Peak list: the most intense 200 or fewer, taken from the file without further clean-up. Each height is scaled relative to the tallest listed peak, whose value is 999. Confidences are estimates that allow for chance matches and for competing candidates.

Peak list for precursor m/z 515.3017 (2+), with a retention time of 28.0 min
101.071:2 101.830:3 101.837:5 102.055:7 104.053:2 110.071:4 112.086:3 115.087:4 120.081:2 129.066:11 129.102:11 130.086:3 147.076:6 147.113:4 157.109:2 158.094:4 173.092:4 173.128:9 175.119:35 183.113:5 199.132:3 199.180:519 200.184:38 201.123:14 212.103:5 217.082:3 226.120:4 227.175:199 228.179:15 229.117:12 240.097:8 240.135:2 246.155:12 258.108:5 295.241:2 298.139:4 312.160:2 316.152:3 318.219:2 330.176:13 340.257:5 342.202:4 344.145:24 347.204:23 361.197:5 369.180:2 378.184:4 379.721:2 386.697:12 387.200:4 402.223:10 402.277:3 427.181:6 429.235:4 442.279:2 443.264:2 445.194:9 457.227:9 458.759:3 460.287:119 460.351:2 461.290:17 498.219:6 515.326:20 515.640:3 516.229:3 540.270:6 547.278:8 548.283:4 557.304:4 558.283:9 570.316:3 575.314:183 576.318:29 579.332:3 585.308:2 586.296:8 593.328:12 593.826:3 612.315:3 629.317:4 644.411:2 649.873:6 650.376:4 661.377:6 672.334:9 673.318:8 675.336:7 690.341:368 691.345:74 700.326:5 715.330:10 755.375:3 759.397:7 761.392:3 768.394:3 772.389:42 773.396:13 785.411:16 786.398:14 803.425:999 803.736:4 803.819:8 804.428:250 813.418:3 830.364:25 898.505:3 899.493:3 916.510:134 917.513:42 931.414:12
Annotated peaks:
175.119: y1
246.155: y2
347.204: y3
460.287: y4
575.314: y5
690.341: y6
803.425: y7
916.510: y8
458.759: y8++
227.175: b2
340.257: b3
570.316: b5
157.109: y1-H2O
158.094: y1-NH3
330.176: y3-NH3
442.279: y4-H2O
443.264: y4-NH3
557.304: y5-H2O
558.283: y5-NH3
672.334: y6-H2O
673.318: y6-NH3
785.411: y7-H2O
786.398: y7-NH3
898.505: y8-H2O
199.180: a2
173.092: internal TA
201.123: internal ID-CO
229.117: internal ID
342.202: internal IID
344.145: internal IDD
445.194: internal DDLT
457.227: internal IIDD
112.086: imm(R-NH3)
200.184: a2 iso1
228.179: b2 iso1
461.290: y4 iso1
576.318: y5 iso1
691.345: y6 iso1
804.428: y7 iso1
917.513: y8 iso1
Top candidate: IIIDDLTAR
Match confidence: high
Modified residues: none
Elemental formula: C45H80N12O15
Calculated mass: 1028.5866 Da
Backbone bonds with an ion: 8 of 8
Observed mass: 1028.589 Da
Order taken from the database: none

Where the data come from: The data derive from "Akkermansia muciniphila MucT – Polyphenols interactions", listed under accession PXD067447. The sample was prepared from Akkermansia muciniphila ATCC BAA-835. Recorded for this sample: strain: MucT (ATCC BAA-835); material: cells; medium: basal medium; treatment: vehicle control; time: 12 h. Proteins were proteolysed with trypsin. Acquired on Orbitrap Exploris 480 with HCD.